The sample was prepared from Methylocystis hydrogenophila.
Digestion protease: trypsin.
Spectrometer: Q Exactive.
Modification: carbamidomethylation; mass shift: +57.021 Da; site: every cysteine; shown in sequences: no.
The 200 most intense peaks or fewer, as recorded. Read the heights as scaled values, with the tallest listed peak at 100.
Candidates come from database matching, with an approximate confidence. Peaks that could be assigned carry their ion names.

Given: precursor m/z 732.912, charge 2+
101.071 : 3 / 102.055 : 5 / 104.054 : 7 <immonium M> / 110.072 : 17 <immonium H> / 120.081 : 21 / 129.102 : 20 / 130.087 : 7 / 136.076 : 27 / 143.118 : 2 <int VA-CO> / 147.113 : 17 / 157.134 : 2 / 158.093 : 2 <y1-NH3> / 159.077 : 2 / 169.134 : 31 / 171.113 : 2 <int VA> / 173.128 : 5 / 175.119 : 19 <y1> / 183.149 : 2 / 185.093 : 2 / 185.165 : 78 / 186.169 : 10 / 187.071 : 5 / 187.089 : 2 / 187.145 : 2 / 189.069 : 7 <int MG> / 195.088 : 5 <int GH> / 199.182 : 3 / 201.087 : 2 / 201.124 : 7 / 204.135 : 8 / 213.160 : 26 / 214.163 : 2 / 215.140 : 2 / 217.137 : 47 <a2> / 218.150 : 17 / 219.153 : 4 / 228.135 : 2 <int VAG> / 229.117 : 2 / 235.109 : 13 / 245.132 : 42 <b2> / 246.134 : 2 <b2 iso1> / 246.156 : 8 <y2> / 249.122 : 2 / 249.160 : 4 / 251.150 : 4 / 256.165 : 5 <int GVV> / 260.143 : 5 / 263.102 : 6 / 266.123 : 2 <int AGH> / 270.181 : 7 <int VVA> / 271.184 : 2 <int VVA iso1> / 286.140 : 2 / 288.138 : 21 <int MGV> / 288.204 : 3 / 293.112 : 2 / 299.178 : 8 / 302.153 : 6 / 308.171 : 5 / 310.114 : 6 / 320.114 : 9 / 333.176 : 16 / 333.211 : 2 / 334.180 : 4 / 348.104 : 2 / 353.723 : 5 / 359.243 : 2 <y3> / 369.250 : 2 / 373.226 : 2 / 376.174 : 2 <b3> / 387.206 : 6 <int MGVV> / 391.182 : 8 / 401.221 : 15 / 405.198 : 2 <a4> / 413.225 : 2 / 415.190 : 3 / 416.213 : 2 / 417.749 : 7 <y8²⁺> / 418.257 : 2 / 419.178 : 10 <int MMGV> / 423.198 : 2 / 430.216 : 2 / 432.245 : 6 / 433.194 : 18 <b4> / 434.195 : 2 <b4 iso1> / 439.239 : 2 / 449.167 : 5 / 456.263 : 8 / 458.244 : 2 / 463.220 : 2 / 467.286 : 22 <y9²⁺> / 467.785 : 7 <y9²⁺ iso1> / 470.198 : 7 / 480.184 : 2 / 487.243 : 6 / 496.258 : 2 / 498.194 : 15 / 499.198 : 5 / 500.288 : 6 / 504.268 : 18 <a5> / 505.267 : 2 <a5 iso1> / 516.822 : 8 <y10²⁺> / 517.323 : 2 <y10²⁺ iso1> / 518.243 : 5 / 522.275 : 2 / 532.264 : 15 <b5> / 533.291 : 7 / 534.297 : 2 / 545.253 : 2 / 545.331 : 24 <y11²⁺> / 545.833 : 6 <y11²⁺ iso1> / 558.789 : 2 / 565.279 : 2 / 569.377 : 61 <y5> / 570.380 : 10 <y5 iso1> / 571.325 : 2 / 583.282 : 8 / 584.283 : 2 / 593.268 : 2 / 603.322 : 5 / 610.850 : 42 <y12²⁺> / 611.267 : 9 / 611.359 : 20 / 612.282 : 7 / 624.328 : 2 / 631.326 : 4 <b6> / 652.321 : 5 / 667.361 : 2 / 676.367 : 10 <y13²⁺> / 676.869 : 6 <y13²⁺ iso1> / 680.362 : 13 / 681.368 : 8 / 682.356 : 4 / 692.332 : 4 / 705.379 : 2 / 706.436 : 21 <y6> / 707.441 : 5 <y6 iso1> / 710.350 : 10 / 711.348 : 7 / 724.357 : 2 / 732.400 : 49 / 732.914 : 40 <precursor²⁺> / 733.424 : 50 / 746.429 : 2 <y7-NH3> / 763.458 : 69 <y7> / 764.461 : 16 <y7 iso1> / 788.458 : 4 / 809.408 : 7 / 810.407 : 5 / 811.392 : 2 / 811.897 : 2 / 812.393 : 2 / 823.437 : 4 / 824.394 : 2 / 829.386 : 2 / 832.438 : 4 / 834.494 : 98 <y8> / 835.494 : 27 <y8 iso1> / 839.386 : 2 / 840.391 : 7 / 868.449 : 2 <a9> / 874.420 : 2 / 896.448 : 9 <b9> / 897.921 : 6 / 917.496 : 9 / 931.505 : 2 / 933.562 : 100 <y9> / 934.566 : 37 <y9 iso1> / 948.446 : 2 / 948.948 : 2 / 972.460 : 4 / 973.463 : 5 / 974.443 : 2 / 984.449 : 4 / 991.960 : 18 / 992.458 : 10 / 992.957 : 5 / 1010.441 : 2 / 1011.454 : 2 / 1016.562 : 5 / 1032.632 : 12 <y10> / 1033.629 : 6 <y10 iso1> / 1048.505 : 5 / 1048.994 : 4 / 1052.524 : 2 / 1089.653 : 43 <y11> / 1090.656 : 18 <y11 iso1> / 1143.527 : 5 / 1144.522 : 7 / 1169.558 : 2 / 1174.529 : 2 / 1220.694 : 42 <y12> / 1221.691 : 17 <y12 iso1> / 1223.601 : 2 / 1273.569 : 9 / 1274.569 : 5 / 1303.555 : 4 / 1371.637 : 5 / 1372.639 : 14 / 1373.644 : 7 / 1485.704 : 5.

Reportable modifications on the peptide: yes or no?
No, nothing to report.

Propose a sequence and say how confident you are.
1. LMMGVVAGHPILAR (prob. 99%)
Likely interfering peptide: VLSTDGHIVEGNYEFTVDAK (3+), giving 147.113 (y1); 213.160 (b2); 218.150 (y2); 333.176 (y3); 432.245 (y4); 533.291 (y5); 680.362 (y6); 710.350 (b7); 809.408 (y7); 823.437 (b8); 1143.527 (y10); 1371.637 (y12)